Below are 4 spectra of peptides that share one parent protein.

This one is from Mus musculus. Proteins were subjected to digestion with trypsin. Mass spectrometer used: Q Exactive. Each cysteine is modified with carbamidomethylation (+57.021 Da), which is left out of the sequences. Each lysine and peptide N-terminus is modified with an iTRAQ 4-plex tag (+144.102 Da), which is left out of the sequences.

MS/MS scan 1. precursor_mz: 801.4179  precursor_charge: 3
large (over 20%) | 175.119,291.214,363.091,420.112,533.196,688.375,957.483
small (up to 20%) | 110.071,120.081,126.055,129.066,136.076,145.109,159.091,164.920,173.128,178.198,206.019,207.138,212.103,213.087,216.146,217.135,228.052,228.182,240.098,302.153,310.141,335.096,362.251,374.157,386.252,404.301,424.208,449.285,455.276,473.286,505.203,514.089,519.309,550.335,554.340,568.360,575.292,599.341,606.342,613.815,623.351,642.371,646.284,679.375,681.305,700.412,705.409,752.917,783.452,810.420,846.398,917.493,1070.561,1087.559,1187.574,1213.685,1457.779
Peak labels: 120.08 is imm. F, 145.11 is cleaved tag, 216.15 is b1, 291.21 is y1, 310.14 is internal PPD, 386.25 is b3, 455.28 is b4-H2O, 473.29 is b4, 519.31 is y3, 568.36 is b5-H2O, 606.34 is y4, 613.82 is y10++, 700.41 is b6, 705.41 is y5, 783.45 is b7-H2O, 917.49 is y7
Sequence: AVASLNTPFMPPDPDVSPMK, probability 99%

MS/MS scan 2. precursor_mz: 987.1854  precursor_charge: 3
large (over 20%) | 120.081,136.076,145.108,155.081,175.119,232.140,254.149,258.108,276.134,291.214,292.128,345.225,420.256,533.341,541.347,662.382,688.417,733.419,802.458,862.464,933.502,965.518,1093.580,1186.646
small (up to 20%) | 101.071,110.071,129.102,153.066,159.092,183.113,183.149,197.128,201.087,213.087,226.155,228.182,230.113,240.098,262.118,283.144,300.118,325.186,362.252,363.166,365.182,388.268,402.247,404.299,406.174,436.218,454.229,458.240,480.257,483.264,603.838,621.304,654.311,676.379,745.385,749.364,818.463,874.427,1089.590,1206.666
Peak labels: 101.07 is imm. Q, 120.08 is imm. F, 136.08 is imm. Y, 145.11 is cleaved tag, 155.08 is internal PG, 197.13 is internal PV, 201.09 is internal AE, 230.11 is internal QE-CO, 232.14 is b1, 240.10 is internal QE-H2O, 254.15 is internal PGV, 258.11 is internal QE, 262.12 is internal FN, 276.13 is internal FQ, 291.21 is y1, 292.13 is internal YQ, 325.19 is internal PGVA, 345.23 is b2, 402.25 is y2-H2O, 406.17 is internal NYQ, 420.26 is y2, 454.23 is internal PGVAE, 458.24 is internal PVFN, 533.34 is y3, 541.35 is b4, 621.30 is internal PVFNY, 662.38 is y4, 688.42 is b5, 733.42 is y5, 749.36 is internal PVFNYQ, 802.46 is b6, 862.46 is y6, 933.50 is y7, 965.52 is b7, 1089.59 is y9, 1093.58 is b8, 1186.65 is y10, 1206.67 is b9
Sequence: SIPVFNYQLYFQEPGVAEAELEK, probability 99%

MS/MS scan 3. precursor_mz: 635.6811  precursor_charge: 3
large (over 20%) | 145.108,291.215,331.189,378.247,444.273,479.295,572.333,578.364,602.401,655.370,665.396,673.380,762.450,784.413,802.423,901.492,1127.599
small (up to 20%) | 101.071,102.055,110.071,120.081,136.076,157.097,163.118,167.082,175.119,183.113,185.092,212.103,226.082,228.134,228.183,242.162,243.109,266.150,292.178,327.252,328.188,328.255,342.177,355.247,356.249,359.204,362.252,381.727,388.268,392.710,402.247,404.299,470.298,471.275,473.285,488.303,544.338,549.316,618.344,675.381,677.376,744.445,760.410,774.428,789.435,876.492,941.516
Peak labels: 101.07 is imm. Q, 102.06 is imm. E, 145.11 is cleaved tag, 157.10 is internal PS-CO, 167.08 is internal PS-H2O, 185.09 is internal PS, 212.10 is internal NP, 228.13 is internal VQ, 243.11 is internal QN, 291.22 is y1, 331.19 is b1, 342.18 is internal VQN, 378.25 is y2, 381.73 is y6++, 444.27 is b2, 479.30 is y3, 544.34 is a3, 572.33 is b3, 578.36 is y4, 655.37 is b4-H2O, 665.40 is y5, 673.38 is b4, 744.45 is y6-H2O, 762.45 is y6, 774.43 is a5, 784.41 is b5-H2O, 802.42 is b5, 876.49 is y7, 901.49 is b6
Sequence: WLQTEVQNPSVTSK, probability 99%

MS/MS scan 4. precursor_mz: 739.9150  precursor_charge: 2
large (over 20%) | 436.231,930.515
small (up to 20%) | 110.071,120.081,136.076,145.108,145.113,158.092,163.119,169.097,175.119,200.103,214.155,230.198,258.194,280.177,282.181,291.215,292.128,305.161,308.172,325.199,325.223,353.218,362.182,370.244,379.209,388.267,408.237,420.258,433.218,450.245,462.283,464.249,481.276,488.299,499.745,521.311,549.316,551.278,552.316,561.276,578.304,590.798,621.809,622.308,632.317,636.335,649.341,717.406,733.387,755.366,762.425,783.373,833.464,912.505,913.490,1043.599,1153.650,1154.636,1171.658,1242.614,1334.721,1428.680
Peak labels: 120.08 is imm. F, 136.08 is imm. Y, 145.11 is cleaved tag, 158.09 is y1-NH3, 169.10 is internal PA, 175.12 is y1, 200.10 is internal AQ, 280.18 is a1, 282.18 is internal IPA, 305.16 is y2-NH3, 308.17 is b1, 353.22 is internal PALA, 362.18 is y3-NH3, 379.21 is y3, 408.24 is a2, 433.22 is y4-NH3, 436.23 is b2, 450.25 is y4, 481.28 is internal PALAQ, 549.32 is b3, 552.32 is internal PALAQA, 561.28 is y5-NH3, 578.30 is y5, 632.32 is y6-NH3, 649.34 is y6, 717.41 is b5, 762.43 is y7, 833.46 is y8, 913.49 is y9-NH3, 930.52 is y9, 1043.60 is y10, 1154.64 is y11-NH3, 1171.66 is y11
Sequence: YQIPALAQAGFR, probability 99%

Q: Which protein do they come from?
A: Bifunctional epoxide hydrolase 2 (Ephx2, P34914).

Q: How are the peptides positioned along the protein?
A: YQIPALAQAGFR (274-285), AVASLNTPFMPPDPDVSPMK (352-371), SIPVFNYQLYFQEPGVAEAELEK (375-397), WLQTEVQNPSVTSK (540-553).

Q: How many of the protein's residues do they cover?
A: Of 554 residues, they cover 69 (12%).